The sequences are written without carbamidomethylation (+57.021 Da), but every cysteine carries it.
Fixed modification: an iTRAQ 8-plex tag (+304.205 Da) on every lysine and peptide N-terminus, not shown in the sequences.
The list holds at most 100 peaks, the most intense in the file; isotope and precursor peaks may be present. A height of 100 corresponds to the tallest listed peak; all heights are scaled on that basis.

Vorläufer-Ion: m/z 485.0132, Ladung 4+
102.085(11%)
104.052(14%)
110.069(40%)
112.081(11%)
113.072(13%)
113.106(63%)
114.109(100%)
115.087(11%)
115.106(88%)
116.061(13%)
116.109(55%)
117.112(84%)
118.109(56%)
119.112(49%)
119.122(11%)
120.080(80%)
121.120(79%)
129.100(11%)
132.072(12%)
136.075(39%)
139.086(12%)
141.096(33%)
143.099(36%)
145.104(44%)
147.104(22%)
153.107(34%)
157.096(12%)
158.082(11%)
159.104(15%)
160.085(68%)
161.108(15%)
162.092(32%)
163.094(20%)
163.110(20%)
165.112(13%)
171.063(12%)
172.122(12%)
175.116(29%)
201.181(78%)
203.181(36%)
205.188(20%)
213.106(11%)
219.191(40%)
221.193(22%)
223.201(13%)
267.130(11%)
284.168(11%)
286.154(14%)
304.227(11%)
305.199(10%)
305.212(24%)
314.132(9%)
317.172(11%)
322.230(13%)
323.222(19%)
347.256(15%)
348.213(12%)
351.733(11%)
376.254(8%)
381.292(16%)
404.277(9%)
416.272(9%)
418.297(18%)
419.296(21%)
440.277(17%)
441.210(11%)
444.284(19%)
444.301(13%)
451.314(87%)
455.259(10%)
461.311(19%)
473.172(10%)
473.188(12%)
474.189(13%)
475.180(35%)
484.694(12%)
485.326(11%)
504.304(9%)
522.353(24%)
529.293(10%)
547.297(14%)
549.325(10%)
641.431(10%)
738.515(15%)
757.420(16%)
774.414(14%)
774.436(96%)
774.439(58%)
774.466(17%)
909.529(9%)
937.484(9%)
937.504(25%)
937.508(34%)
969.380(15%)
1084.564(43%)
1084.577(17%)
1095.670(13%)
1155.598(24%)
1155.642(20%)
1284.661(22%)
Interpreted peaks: y_1 at 451.314, y_2 at 522.353, b_1 at 461.311, b_4 at 774.439, b_5 at 937.504, b_6 at 1084.577, b_7 at 1155.598, b_8 at 1284.661, b_4-NH3 at 757.420, imm(M) at 104.052, imm(Y) at 136.075, tag ion at 305.212, reporter ion at 113.106, reporter ion at 114.109, reporter ion at 115.106, reporter ion at 116.109, reporter ion at 117.112, reporter ion at 118.109, reporter ion at 119.112, reporter ion at 119.122, reporter ion at 121.120
Sequence: RPTDYFAEMAK [very high, 99%]
Modifications: only the fixed ones | Calculated monoisotopic mass: 1936.0338 Da | Precursor error: -5.2 ppm | Intensity explained: 38%

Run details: The origin of the sample is Mus musculus. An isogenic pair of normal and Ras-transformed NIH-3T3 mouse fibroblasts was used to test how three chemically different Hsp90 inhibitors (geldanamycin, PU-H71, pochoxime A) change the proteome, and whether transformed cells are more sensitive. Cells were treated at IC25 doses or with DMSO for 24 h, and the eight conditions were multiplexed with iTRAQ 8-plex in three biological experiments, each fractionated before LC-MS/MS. Conditions of this sample: material: cultured fibroblast cells; time: 24 h treatment; medium: DMEM with 10% fetal bovine serum; mixed in run: normal NIH-3T3 and Ras-transformed NIH-3T3 cells treated with vehicle (DMSO), geldanamycin, PU-H71 or pochoxime A. Protein digestion was performed with trypsin. Run on TripleTOF 5600.